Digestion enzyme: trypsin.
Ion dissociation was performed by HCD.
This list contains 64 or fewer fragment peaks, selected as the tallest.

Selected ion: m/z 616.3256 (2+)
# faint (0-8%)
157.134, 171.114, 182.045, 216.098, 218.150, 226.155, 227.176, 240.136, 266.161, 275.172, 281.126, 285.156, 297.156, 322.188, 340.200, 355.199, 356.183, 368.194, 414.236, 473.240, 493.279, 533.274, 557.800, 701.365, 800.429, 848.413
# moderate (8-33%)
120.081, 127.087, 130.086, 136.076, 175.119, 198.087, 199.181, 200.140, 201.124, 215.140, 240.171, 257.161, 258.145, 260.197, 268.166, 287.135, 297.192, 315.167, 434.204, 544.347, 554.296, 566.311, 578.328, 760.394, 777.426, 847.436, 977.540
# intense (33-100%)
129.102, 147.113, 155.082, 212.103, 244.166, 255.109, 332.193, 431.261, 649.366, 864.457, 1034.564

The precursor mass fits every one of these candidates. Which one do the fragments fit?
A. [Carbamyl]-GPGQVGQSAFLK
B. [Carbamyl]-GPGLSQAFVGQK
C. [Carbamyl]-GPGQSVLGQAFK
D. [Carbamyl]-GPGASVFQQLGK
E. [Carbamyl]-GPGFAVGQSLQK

Candidate B. Match counts for b and y ions: 7 for A, 14 for B, 8 for C, 6 for D and 7 for E.

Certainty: 0.99
Annotated peaks: {"120.08": "F immonium", "127.09": "internal-PG-CO", "129.10": "y1-H2O", "130.09": "y1-NH3", "147.11": "y1", "155.08": "internal-PG", "171.11": "internal-GL", "198.09": "b2", "201.12": "internal-LS", "216.10": "internal-SQ", "255.11": "b3", "257.16": "y2-H2O", "258.15": "y2-NH3", "268.17": "internal-PGL", "275.17": "y2", "285.16": "internal-VGQ", "287.14": "internal-SQA", "315.17": "y3-NH3", "332.19": "y3", "340.20": "a4", "355.20": "internal-PGLS", "368.19": "b4", "414.24": "y4-NH3", "431.26": "y4", "434.20": "internal-SQAF", "554.30": "internal-PGLSQA", "557.80": "y11-NH3^2+", "566.31": "y11^2+", "578.33": "y5", "649.37": "y6", "760.39": "y7-NH3", "777.43": "y7", "847.44": "y8-NH3", "864.46": "y8", "977.54": "y9", "1034.56": "y10"}